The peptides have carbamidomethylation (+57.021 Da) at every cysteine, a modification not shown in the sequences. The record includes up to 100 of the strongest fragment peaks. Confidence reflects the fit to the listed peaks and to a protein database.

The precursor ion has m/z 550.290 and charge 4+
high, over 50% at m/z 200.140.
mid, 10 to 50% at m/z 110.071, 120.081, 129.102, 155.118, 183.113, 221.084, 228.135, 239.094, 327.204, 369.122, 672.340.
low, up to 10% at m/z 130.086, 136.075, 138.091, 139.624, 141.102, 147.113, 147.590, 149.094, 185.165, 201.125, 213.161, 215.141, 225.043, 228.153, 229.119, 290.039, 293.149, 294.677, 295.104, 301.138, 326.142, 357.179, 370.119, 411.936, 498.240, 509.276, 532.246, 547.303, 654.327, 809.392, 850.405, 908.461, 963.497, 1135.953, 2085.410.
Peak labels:
147.113 → y1 +K
509.276 → y4 +TFN
672.340 → y5 +Y
809.392 → y6 +H
908.461 → y7 +V
228.135 → b2 +NL
327.204 → b3 +V
129.102 → y1-H2O
130.086 → y1-NH3
654.327 → y5-H2O
200.140 → a2
185.165 → internal LV-CO
201.125 → internal VE-CO
213.161 → internal LV
229.119 → internal VE
357.179 → internal VEQ
110.071 → immonium H
120.081 → immonium F
136.075 → immonium Y
Call: NLVEQHIQDIVVHYTFNK via the M+1 peak
Conf.: 75%
Runners-up: NLVEQ(deam)HIQDIVVHYTFNK (prob. 10%); NLVEQHIQ(deam)DIVVHYTFNK (prob. 5%)
Organism: Homo sapiens

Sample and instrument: Organism: Homo sapiens. Digest: trypsin. The experiment used HCD for fragmentation.